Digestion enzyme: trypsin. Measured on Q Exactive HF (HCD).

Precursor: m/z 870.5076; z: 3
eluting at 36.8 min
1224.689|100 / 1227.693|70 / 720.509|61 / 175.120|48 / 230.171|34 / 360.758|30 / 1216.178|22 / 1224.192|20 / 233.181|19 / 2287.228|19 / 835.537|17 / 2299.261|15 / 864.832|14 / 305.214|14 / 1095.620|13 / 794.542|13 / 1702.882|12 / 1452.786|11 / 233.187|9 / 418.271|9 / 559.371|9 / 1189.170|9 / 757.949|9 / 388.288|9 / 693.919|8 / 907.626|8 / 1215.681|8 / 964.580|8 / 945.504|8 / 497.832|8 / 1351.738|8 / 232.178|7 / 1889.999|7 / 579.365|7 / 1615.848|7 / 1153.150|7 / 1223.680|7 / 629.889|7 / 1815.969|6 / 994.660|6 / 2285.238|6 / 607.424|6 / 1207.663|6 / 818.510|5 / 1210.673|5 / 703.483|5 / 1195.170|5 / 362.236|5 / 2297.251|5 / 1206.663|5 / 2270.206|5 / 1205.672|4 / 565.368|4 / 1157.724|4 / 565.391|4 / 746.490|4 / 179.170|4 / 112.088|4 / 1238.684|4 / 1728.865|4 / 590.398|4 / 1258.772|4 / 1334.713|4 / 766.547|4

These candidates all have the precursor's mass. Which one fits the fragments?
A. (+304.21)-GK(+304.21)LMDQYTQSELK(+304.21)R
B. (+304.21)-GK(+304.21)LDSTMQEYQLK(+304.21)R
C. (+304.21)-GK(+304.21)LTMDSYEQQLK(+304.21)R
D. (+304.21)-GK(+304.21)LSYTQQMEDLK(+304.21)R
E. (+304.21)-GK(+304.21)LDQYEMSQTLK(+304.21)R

The answer is D. Matched b and y ion counts: 11 for A, 11 for B, 11 for C, 27 for D and 11 for E.

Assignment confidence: almost certain, 99%
Marked peaks: 112.088 (immonium R-NH3) | 175.120 (y1) | 305.214 (tag ion) | 360.758 (y3++) | 362.236 (b1) | 418.271 (y4++) | 497.832 (b4++) | 579.365 (b5++) | 590.398 (y2-NH3) | 607.424 (y2) | 629.889 (b6++) | 693.919 (b7++) | 703.483 (y3-NH3) | 720.509 (y3) | 757.949 (b8++) | 766.547 (a2) | 794.542 (b2) | 818.510 (y4-NH3) | 835.537 (y4) | 864.832 (precursor-NH3+++) | 907.626 (b3) | 945.504 (b11++) | 964.580 (y5) | 994.660 (b4) | 1095.620 (y6) | 1157.724 (b5) | 1205.672 (y7-H2O) | 1206.663 (y7-NH3) | 1207.663 (y7-NH3 iso1) | 1223.680 (y7) | 1258.772 (b6) | 1334.713 (y8-NH3) | 1351.738 (y8) | 1452.786 (y9) | 1615.848 (y10) | 1702.882 (y11) | 1815.969 (y12) | 1889.999 (b11)